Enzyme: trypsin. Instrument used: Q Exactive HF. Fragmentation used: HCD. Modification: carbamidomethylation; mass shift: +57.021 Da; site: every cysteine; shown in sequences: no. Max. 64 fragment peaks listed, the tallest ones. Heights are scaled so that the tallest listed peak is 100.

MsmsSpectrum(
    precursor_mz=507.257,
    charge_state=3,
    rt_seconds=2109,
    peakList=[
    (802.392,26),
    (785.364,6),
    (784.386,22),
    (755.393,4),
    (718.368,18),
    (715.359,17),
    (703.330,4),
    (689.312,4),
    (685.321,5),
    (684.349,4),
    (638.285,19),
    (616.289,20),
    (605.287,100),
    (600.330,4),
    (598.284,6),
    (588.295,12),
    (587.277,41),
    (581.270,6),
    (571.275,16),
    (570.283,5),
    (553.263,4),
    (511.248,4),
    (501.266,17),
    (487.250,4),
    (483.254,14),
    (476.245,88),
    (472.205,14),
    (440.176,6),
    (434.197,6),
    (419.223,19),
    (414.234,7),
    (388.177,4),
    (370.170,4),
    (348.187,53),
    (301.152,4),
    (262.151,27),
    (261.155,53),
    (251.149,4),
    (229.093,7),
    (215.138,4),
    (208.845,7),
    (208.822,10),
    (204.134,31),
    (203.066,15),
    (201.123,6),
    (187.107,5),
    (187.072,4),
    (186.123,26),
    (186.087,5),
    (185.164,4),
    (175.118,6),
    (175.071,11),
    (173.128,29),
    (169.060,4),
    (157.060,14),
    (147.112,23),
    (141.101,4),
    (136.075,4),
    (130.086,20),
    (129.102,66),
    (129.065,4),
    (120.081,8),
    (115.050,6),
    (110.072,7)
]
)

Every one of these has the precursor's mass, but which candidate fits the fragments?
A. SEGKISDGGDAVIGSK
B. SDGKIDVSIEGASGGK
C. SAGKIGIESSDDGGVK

The answer is B. Matched b and y ion counts: 1 for A, 14 for B and 1 for C.

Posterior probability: 0.99
Peak annotations: internal GA = 129.07, y1-H2O = 129.10, y1-NH3 = 130.09, y1 = 147.11, internal EG-H2O = 169.06, internal SI-CO = 173.13, a2 = 175.07, y2-H2O = 186.12, internal EG = 187.07, y2-NH3 = 187.11, internal SI = 201.12, b2 = 203.07, y2 = 204.13, y3 = 261.16, y4 = 348.19, b4-H2O = 370.17, b4 = 388.18, internal DGKI = 414.23, y5 = 419.22, y6 = 476.25, b5-H2O = 483.25, b5 = 501.27, y7-H2O = 587.28, a6 = 588.30, b6-H2O = 598.28, y7 = 605.29, b6 = 616.29, b7 = 715.36, y8 = 718.37, b8-H2O = 784.39, b8-NH3 = 785.36, b8 = 802.39
Apparently also in the isolation window: GGNFGFGDSR/2 at m/z 507.22, with b2 = 115.05, y1 = 175.12, b3 = 229.09, y2 = 262.15, y4 = 434.20, y5 = 581.27, y6 = 638.29